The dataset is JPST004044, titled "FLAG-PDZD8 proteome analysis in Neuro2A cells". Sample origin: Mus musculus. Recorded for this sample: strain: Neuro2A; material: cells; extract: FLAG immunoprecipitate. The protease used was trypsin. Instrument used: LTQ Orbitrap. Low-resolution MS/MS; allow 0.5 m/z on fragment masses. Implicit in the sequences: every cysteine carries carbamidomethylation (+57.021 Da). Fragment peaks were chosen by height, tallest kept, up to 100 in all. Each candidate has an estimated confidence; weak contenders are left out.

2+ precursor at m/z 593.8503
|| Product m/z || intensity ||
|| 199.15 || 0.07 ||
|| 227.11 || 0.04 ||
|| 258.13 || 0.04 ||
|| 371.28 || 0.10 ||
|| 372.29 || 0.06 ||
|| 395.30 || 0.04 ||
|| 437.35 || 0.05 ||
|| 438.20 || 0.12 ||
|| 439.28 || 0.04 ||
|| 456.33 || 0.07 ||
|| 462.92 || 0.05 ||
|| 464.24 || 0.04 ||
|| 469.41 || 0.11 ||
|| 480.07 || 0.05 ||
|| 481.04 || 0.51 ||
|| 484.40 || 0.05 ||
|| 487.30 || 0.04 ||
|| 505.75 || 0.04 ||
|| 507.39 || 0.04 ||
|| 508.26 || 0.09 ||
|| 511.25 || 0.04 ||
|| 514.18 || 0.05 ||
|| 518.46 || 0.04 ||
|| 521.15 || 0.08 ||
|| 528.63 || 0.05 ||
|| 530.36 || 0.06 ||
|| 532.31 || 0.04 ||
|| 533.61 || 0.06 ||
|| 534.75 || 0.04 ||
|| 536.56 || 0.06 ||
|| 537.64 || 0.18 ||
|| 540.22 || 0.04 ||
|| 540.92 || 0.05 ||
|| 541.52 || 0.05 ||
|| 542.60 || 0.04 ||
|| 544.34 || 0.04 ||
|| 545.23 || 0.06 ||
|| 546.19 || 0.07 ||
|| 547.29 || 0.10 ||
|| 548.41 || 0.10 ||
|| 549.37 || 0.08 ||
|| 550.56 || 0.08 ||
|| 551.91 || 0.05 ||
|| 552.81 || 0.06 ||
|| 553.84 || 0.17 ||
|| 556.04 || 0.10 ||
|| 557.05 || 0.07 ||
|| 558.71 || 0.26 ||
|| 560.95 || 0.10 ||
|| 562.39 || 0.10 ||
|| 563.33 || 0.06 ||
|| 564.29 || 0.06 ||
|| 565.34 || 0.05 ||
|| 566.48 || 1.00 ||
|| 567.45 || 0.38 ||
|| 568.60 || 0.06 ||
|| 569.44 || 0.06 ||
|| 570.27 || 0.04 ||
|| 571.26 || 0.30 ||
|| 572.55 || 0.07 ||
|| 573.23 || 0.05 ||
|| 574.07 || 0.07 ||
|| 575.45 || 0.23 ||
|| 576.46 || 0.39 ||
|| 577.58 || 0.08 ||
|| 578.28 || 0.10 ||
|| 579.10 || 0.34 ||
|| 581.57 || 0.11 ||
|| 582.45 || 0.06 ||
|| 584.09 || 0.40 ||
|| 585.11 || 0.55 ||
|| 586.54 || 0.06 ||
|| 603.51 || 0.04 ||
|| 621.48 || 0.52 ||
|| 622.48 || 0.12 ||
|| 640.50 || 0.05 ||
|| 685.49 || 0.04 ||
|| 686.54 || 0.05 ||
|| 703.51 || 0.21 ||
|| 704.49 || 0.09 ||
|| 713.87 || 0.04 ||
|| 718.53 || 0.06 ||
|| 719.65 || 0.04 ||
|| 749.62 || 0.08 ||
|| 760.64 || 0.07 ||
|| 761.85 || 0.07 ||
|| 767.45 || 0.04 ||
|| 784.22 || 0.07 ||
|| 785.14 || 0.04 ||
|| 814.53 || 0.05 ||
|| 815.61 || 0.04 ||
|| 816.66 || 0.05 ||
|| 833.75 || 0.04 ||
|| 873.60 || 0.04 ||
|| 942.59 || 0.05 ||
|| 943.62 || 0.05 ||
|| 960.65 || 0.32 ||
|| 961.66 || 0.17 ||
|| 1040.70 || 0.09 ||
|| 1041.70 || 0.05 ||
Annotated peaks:
mz,ion
372.29,y3 +PQK
469.41,y4 +P
566.48,y5 +P
703.51,y6 +H
816.66,y7 +I
873.60,y8 +G
960.65,y9 +S
481.04,y9(2+)
537.64,y10(2+) +I
371.28,b4
484.40,b5 +I
621.48,b6 +H
718.53,b7 +P
815.61,b8 +P
1040.70,b10 +PQ
548.41,y5-H2O
942.59,y9-H2O
603.51,b6-H2O
585.11,prec-H2O(2+)
567.45,y5 isotope
622.48,b6 isotope
704.49,y6 isotope
961.66,y9 isotope
1041.70,b10 isotope
Assignment: LISGIHPPPQK
Assignment confidence: 0.99
Formula: C55H91N15O14 | Error: -0.8 ppm | Intensity explained: 44% | Bond coverage: 9 of 10 | From protein: PDZ domain-containing protein 8 (Pdzd8, B9EJ80) | Species: Mus musculus | Order not fixed by the main ion series: P9-Q10